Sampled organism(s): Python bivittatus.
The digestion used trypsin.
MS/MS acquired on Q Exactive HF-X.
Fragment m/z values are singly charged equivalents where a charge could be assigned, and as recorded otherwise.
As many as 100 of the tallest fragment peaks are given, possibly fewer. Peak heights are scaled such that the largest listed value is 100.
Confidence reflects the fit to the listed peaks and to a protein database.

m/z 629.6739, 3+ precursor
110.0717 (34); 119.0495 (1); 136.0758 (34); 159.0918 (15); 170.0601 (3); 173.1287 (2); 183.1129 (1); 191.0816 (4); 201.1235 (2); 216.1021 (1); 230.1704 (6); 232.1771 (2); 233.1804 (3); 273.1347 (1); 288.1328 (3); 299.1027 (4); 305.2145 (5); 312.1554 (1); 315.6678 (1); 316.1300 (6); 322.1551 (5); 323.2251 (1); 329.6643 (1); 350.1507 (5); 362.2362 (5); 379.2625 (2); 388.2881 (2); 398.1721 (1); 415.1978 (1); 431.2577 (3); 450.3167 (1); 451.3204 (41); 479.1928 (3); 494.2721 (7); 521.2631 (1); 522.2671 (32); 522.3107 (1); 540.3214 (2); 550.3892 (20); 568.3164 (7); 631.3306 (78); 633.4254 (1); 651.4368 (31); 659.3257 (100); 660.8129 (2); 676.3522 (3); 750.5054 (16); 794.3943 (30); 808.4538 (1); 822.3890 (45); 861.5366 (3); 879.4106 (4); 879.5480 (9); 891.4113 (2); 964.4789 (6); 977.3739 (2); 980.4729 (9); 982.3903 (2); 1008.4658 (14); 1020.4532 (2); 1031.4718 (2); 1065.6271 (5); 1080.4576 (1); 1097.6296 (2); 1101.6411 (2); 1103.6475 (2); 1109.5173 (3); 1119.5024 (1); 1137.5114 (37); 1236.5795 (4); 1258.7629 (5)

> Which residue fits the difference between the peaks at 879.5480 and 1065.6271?
It works out to 186.0791, which fits tryptophan (W) (residue mass 186.0793).

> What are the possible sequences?
(tmtpro)-GC(cam)HYWEVTVK(tmtpro) (almost certain, 99%)

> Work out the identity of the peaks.
110.07: H immonium | 136.08: Y immonium | 159.09: W immonium | 173.13: int(VT-CO) | 183.11: int(VT-H2O) | 201.12: int(VT) | 288.13: int(WE-CO) | 305.21: whole tag | 316.13: int(WE) | 322.16: int(YW-CO) | 350.15: int(YW) | 362.24: b1 | 415.20: int(WEV) | 451.32: y1 | 479.19: int(YWE) | 494.27: a2 | 522.27: b2 | 550.39: y2 | 631.33: a3 | 633.43: y3-H2O | 651.44: y3 | 659.33: b3 | 750.51: y4 | 794.39: a4 | 822.39: b4 | 861.54: y5-H2O | 879.55: y5 | 980.47: a5 | 1008.47: b5 | 1065.63: y6 | 1109.52: a6 | 1119.50: b6-H2O | 1137.51: b6 | 1236.58: b7

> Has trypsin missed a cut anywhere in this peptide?
There are none.